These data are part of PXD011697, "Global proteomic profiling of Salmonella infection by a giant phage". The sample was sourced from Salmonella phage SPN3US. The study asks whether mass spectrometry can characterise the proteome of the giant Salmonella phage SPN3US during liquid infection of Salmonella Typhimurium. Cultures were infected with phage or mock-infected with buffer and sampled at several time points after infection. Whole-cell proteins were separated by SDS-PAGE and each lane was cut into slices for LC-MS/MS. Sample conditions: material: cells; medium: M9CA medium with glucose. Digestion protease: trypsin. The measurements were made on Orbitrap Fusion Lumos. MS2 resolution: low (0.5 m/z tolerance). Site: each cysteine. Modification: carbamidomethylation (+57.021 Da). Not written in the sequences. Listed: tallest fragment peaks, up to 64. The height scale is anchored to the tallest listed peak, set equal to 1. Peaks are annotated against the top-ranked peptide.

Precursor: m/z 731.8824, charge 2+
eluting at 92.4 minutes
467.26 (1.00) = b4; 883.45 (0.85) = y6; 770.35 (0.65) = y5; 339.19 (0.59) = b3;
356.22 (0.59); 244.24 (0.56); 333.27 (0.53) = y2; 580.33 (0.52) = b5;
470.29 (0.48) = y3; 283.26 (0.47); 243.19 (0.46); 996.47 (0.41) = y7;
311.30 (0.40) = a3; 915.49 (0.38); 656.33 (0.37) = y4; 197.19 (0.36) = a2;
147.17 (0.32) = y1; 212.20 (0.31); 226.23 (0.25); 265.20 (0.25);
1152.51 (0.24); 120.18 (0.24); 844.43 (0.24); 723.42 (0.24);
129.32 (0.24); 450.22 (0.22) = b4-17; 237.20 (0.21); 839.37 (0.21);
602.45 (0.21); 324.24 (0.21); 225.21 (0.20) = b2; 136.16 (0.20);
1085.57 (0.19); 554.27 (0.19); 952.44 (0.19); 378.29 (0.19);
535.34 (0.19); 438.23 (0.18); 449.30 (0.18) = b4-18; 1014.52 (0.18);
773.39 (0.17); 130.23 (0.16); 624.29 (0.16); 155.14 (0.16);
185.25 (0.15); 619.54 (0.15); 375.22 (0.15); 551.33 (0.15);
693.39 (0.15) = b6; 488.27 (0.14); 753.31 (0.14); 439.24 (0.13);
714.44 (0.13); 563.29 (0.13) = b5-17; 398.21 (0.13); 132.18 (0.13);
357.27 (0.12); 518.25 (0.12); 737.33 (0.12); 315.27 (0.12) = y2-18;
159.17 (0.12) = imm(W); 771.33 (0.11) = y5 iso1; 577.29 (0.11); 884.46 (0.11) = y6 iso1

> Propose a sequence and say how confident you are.
1. [Gln->pyro-Glu]-QINQLLNWHWK: confident, 99%

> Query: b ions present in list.
b2, b3, b4, b5 and b6.

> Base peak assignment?
m/z 467.26 is identified as b4, representing the first 4 residues (QINQ), charge 1+.